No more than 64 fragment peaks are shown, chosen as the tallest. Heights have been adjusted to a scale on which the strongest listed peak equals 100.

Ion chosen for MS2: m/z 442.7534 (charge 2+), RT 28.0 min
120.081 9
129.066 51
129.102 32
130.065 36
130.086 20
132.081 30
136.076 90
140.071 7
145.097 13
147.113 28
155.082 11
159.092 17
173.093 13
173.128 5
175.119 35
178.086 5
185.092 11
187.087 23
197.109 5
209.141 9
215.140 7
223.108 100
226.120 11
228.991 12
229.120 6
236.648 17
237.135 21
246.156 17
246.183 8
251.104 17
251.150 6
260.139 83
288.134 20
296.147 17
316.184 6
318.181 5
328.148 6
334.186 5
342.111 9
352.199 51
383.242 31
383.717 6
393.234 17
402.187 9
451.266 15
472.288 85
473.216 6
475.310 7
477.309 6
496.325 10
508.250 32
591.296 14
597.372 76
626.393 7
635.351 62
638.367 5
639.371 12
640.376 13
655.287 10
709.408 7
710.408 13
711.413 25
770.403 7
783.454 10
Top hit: TWTLHVK, high, 99%
Modifications: none
Molecular formula: C42H65N11O10
Calculated mass: 883.4916 Da
Error: +0.7 ppm
Bonds covered: 6 of 6
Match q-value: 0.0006
Explained peaks: y1 147.113, y2 246.183, y3 383.242, y4 496.325, y5 597.372, y6 783.454, b2 288.134, y1-H2O 129.102, y1-NH3 130.086, y6-NH3^2 383.717, a2 260.139, internal-TLH-H2O 334.186, internal-TLH 352.199, internal-TLHV 451.266, W immonium 159.092

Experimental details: Recorded for this sample: organism: Metallosphaera javensis; material: whole cells; treatment: none (host monoculture). The protease here was trypsin. Instrument = Orbitrap Exploris 480; fragmentation = HCD.